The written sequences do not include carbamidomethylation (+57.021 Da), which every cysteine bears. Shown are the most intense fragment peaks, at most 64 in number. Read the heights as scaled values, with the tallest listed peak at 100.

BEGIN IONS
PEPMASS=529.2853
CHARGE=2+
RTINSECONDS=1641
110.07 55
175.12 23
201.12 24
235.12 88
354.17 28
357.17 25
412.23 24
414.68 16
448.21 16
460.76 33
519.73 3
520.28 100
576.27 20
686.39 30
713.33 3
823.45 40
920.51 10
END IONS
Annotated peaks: 520.28 prec-H2O(2+); 235.12 b2; 110.07 immonium H; 823.45 y7; 460.76 y8(2+); 686.39 y6; 354.17 b3-H2O; 412.23 y7(2+); 175.12 y1; 920.51 y8
Rank 1: HPHNGQVLR
Match probability: 98%
Runners-up: none found
Modified residues: none
Elemental formula: C45H72N18O12
Calculated mass: 1056.5577 Da
Mass error: -1.6 ppm
Explained intensity: 80%
Source protein: Heme biosynthesis protein (PP_0189, Q88RE2)
Protein's organism: Pseudomonas putida
Neutral mass: 1056.556 Da
Order taken from the database: N4-L8

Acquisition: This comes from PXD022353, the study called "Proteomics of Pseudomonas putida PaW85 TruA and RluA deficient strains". Species sampled: Pseudomonas putida KT2440. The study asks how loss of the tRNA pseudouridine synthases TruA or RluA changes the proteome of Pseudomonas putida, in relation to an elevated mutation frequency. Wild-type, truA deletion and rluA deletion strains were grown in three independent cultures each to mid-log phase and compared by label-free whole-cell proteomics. Recorded for this sample: strain: PaW85 (KT2440 isogenic); material: whole cells; genotype: truA deletion; medium: M9 glucose + casamino acids; time: mid-log phase. The enzyme used for digestion was trypsin. These spectra were measured on LTQ Orbitrap XL.